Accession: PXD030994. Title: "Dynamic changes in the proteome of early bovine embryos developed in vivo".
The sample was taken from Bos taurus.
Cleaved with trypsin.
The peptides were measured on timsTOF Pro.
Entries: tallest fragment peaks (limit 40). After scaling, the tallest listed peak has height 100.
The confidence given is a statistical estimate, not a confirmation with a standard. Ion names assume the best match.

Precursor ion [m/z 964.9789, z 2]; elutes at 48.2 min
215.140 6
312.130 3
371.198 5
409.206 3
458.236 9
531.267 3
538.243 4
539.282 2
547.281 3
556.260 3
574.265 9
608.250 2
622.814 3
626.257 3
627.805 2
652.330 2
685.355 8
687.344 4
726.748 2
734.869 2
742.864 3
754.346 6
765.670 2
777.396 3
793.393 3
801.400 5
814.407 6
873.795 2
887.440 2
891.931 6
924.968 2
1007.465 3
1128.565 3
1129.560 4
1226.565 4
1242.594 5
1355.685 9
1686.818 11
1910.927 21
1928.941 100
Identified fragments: {"371.198": "y3", "458.236": "y4", "685.355": "y6", "814.407": "y7", "1128.565": "y10", "1242.594": "y11", "1355.685": "y12", "742.864": "y13^2", "793.393": "y14^2", "1686.818": "y15", "574.265": "b5", "687.344": "b6", "801.400": "b7", "891.931": "b16^2", "539.282": "y5-H2O", "556.260": "b5-H2O", "1226.565": "b11-H2O", "215.140": "a2", "1928.941": "prec", "312.130": "internal-SSH"}
Top candidate: ELTTEINSNLEQVSSHK, probability 0.99
Modifications: none; Elemental formula: C80H133N23O32; Calculated monoisotopic mass: 1927.9487 Da; Precursor error: -2.8 ppm; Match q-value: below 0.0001; Precursor neutral mass: 1927.943 Da; Order taken from the database: E1-L2, S8-L10, Q12-V13, S15-H16